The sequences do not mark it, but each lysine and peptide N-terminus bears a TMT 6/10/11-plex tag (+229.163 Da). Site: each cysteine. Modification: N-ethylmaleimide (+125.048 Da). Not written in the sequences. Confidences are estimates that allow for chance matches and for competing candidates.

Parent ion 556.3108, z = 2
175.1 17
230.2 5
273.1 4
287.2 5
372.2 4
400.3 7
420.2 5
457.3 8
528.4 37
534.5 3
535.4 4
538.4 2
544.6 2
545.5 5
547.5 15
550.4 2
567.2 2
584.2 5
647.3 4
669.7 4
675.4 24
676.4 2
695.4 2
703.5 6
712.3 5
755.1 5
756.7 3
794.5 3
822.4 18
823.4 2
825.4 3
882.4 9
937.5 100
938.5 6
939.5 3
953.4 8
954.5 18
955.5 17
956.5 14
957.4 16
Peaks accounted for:
175.1  y1
273.1  y2-NH3
287.2  b1
372.2  a2
400.3  b2
420.2  y3-NH3
528.4  b3
547.5  parent-H2O²⁺
567.2  y4-NH3
584.2  y4
675.4  b4
676.4  b4 iso1
695.4  y5-NH3
712.3  y5
794.5  a5
822.4  b5
823.4  b5 iso1
825.4  y6
937.5  b6
938.5  b6 iso1
Rank 1: GIQFFDR, probability 0.99
PTMs: only the fixed ones; Formula: C49[13C]4H79N12[15N]O13; Monoisotopic mass: 1110.6025 Da; Explained intensity: 66%; Precursor neutral mass: 1110.607 Da

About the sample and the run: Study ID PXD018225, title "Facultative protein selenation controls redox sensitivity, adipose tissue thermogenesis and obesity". This sample is of Mus musculus origin. The digesting enzyme was trypsin. Instrument: LTQ Orbitrap Velos; fragmentation: CID. MS2 resolution: low (0.5 m/z tolerance).